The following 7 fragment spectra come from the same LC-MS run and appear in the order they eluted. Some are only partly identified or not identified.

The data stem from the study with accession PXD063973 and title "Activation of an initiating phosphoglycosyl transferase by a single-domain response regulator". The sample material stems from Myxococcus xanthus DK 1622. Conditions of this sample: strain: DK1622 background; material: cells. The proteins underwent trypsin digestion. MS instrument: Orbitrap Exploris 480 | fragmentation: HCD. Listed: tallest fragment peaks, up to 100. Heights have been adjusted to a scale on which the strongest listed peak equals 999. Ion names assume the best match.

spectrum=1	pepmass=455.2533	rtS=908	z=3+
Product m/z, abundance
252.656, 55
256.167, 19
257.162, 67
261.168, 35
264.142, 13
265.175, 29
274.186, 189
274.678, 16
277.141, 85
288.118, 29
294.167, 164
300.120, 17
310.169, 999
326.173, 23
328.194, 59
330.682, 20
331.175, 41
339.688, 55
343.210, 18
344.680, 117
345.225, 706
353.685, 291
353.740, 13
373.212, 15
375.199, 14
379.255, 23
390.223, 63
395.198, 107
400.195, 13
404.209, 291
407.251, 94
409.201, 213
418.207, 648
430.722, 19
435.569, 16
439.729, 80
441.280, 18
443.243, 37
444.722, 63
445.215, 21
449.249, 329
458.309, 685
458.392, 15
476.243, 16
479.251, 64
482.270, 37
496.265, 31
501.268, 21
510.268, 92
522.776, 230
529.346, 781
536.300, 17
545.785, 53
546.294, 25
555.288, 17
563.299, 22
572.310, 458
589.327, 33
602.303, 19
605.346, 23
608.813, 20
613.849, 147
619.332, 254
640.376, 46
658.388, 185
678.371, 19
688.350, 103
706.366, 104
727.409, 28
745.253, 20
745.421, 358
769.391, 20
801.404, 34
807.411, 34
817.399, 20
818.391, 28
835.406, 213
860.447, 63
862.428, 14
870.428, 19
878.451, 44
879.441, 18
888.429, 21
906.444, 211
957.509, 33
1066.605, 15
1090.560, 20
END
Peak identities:
274.186 y2
345.225 y3
458.309 y4
529.346 y5
265.175 y5++
658.388 y6
745.421 y7
373.212 y7++
860.447 y8
957.509 y9
479.251 y9++
613.849 y11++
294.167 b2
407.251 b3
252.656 b4++
619.332 b5
310.169 b5++
706.366 b6
353.685 b6++
835.406 b7
418.207 b7++
906.444 b8
510.268 b9++
1090.560 b10
545.785 b10++
257.162 y2-NH3
328.194 y3-NH3
441.280 y4-NH3
640.376 y6-H2O
727.409 y7-H2O
277.141 b2-NH3
390.223 b3-NH3
602.303 b5-NH3
688.350 b6-H2O
344.680 b6-H2O++
817.399 b7-H2O
409.201 b7-H2O++
888.429 b8-H2O
444.722 b8-H2O++
445.215 b8-NH3++
379.255 a3
678.371 a6
807.411 a7
878.451 a8
449.249 parent-H2O+++
256.167 internal ALA
288.118 internal SEA
300.120 internal PDS
326.173 internal LPD
482.270 internal RLPD
Candidate sequences:
1) HRLPDSEALAVR [99%]
Monoisotopic mass: 1362.7368 Da

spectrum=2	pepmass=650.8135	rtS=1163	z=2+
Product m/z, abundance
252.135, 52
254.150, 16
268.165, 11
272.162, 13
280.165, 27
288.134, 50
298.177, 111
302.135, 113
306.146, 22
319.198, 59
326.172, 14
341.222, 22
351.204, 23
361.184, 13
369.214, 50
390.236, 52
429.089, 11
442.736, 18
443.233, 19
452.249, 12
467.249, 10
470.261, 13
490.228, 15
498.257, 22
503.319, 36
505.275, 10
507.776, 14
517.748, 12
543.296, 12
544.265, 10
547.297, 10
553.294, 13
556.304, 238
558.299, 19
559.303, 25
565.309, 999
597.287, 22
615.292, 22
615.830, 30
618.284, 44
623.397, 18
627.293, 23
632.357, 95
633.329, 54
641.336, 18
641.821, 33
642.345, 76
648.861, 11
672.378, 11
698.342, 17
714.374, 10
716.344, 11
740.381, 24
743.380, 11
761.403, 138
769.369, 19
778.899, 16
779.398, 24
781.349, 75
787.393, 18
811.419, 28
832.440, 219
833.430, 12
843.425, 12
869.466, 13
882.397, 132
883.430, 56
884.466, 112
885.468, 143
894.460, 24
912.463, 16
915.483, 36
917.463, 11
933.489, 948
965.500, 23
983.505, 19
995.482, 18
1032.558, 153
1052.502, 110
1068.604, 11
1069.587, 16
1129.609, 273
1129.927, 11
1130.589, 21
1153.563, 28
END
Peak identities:
361.184 y3
490.228 y4
618.284 y5
781.349 y6
882.397 y7
995.482 y8
1052.502 y9
306.146 b3
517.748 y9-H2O++
288.134 b3-H2O
Candidate sequences:
1) FTGLTYQEADR [90%]
Monoisotopic mass: 1299.6095 Da
Likely also present: ATPVTAEELATAK (2+), giving y3 319.198, b4 369.214, y4 390.236, b5 470.261, y5 503.319, y7 761.403, y8 832.440, y9 933.489, b10 983.505, y10 1032.558, y11 1129.609

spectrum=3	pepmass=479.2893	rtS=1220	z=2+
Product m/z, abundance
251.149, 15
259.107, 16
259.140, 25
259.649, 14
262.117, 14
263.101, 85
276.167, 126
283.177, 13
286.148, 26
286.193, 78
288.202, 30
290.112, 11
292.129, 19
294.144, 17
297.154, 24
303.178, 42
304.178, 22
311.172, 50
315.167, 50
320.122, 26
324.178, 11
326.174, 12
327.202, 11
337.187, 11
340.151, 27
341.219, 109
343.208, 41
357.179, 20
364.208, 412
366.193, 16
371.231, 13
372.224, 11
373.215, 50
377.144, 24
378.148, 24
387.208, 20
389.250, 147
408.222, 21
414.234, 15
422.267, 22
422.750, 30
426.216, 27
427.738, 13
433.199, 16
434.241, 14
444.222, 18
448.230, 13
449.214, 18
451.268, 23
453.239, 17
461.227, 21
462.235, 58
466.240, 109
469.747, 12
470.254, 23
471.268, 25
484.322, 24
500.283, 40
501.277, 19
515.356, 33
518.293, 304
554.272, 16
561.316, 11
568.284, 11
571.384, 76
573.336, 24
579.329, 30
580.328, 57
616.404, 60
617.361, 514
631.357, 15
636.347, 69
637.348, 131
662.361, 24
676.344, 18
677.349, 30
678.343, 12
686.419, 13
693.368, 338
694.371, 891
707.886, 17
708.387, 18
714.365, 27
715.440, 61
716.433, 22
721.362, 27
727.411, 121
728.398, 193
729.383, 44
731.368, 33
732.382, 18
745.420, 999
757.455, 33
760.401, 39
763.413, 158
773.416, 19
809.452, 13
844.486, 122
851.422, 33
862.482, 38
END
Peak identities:
276.167 y2
389.250 y3
518.293 y4
259.649 y4++
617.361 y5
745.420 y6
373.215 y6++
844.486 y7
422.750 y7++
341.219 b3
259.140 y2-NH3
372.224 y3-NH3
500.283 y4-H2O
727.411 y6-H2O
728.398 y6-NH3
364.208 y6-H2O++
414.234 y7-NH3++
327.202 internal VQV
357.179 internal QVE
Candidate sequences:
1) LVQVELTR [99%]
Monoisotopic mass: 956.5655 Da
Likely also present: DFGGLYQR (2+), giving b2 263.101, y2 303.178, b3 320.122, b4 377.144, y3 466.240, y4 579.329, y5 636.347, y6 693.368

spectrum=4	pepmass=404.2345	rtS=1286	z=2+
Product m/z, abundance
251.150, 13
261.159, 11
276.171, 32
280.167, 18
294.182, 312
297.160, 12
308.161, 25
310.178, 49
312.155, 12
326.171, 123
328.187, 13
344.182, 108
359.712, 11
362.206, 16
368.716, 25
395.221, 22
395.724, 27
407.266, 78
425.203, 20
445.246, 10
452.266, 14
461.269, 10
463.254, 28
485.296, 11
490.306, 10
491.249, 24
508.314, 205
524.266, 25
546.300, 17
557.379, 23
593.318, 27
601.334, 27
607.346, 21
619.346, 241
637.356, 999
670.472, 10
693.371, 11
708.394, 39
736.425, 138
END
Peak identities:
294.182 y2
407.266 y3
508.314 y4
637.356 y5
736.425 y6
368.716 y6++
276.171 y2-H2O
490.306 y4-H2O
619.346 y5-H2O
310.178 y5-H2O++
359.712 y6-H2O++
395.724 parent-NH3++
261.159 internal LF
326.171 internal ETL-H2O
344.182 internal ETL
362.206 internal TLF
491.249 internal ETLF
Candidate sequences:
1) AVETLFK [99%]
Monoisotopic mass: 806.4538 Da

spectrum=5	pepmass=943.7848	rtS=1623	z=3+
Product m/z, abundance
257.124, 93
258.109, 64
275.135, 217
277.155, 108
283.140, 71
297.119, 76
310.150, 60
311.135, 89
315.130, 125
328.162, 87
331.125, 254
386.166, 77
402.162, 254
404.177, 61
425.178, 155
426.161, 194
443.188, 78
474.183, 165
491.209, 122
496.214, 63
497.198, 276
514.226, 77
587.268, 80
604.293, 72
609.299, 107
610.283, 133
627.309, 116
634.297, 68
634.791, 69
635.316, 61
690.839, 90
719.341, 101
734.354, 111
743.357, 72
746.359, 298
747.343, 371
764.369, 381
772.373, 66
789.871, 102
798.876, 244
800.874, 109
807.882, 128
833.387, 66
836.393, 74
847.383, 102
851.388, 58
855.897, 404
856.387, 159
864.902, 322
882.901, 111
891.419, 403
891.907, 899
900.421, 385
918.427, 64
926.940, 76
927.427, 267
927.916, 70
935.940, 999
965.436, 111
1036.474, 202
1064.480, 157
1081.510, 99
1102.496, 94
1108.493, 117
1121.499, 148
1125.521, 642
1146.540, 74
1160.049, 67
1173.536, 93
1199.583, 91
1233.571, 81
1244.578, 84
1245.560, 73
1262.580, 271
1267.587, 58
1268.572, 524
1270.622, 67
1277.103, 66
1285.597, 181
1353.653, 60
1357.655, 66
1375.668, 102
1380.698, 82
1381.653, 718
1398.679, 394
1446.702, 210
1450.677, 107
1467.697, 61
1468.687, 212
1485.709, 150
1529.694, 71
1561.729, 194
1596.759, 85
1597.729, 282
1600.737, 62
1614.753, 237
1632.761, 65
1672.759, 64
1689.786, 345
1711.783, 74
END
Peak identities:
891.419 y8
1146.540 y11
1233.571 y12
1160.049 y23++
1277.103 y25++
277.155 b2
1596.759 b15
798.876 b15++
935.940 y19-H2O++
1036.474 y21-NH3++
1268.572 y25-NH3++
789.871 b15-H2O++
833.387 b16-H2O++
Candidate sequences:
1) IYYATESLGSGAHFVSPGTTGAPC(cam)MVR [60%]

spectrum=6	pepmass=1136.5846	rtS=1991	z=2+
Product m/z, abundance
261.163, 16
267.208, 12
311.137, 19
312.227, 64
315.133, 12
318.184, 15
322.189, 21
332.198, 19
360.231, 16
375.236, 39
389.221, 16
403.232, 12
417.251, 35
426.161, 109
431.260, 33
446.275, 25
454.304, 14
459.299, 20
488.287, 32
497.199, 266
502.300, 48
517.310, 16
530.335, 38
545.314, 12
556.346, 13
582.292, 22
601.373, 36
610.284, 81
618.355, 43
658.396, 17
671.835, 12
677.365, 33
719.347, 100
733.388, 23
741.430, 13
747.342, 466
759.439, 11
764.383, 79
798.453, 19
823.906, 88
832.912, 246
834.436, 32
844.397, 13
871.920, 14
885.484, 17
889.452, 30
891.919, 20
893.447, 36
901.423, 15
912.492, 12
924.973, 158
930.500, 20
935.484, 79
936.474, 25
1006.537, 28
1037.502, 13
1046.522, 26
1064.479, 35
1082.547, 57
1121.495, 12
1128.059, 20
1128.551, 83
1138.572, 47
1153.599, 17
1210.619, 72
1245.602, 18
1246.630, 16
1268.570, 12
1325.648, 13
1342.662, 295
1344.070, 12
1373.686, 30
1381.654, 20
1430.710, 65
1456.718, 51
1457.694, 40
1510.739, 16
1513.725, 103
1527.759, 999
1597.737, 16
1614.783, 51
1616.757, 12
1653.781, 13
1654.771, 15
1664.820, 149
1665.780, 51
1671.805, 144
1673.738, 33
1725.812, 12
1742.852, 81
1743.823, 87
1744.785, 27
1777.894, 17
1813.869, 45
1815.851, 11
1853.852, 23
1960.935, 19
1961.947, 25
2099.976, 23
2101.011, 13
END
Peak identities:
375.236 y3
446.275 y4
517.310 y5
618.355 y6
733.388 y7
834.436 y8
935.484 y9
1082.547 y10
1245.602 y11
1342.662 y12
671.835 y12++
1456.718 y13
1513.725 y14
1614.783 y15
1671.805 y16
1742.852 y17
871.920 y17++
1813.869 y18
1960.935 y19
1037.502 y20++
312.227 b3
459.299 b4
530.335 b5
601.373 b6
658.396 b7
759.439 b8
930.500 b10
1325.648 y12-NH3
1597.737 y15-NH3
1653.781 y16-H2O
1654.771 y16-NH3
1725.812 y17-NH3
741.430 b8-H2O
798.453 b9-H2O
912.492 b10-H2O
1128.059 parent-NH3++
332.198 internal IFA
360.231 internal VIF
403.232 internal IFAA
610.284 internal PYFTT
1961.947 y19 iso1
Candidate sequences:
1) VVIFAAGTGNPYFTTDTAASLR [99%]
Monoisotopic mass: 2271.1535 Da

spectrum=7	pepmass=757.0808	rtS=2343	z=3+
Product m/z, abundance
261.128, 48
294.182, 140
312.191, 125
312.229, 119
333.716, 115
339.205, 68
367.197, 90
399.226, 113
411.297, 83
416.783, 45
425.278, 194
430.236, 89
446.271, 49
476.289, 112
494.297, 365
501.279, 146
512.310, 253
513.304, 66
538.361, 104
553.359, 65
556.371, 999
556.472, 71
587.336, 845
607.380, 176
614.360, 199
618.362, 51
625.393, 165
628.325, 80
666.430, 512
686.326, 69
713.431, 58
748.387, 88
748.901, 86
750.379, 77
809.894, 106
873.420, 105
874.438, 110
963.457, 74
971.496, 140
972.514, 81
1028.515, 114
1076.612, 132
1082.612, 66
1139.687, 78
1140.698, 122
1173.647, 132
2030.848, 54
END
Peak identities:
666.430 y6
333.716 y6++
1082.612 y10
873.420 y15++
312.229 b3
411.297 b4
Candidate sequences:
1) VLVVLPC(cam)YNESESLPALLPR [90%]
Monoisotopic mass: 2268.2188 Da